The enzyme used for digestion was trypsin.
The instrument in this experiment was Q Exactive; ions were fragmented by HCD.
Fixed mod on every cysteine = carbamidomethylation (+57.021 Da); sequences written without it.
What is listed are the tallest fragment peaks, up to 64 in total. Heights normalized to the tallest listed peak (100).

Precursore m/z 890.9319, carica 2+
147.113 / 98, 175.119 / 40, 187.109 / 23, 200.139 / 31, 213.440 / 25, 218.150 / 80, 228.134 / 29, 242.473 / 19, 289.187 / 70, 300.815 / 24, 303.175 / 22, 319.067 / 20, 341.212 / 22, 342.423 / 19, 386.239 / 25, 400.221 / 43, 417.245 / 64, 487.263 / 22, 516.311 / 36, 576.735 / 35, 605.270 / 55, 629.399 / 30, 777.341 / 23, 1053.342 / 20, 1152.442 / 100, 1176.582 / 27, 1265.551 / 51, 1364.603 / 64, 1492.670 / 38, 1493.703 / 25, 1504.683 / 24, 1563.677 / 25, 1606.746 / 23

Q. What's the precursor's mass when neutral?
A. 1779.849 Da, where the mass equals 2 times (m/z − 1.00728).

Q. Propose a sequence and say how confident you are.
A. FGREDATMEDIVQAAK
How sure: almost certain
Other possibilities: none close

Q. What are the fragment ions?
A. 147.113 -> y1; 200.139 -> y2-H2O; 218.150 -> y2; 228.134 -> int(VQ); 289.187 -> y3; 400.221 -> y4-NH3; 417.245 -> y4; 516.311 -> y5; 576.735 -> b10++; 605.270 -> b5; 629.399 -> y6; 777.341 -> b7; 1152.442 -> b10; 1176.582 -> y11; 1265.551 -> b11; 1364.603 -> b12; 1492.670 -> b13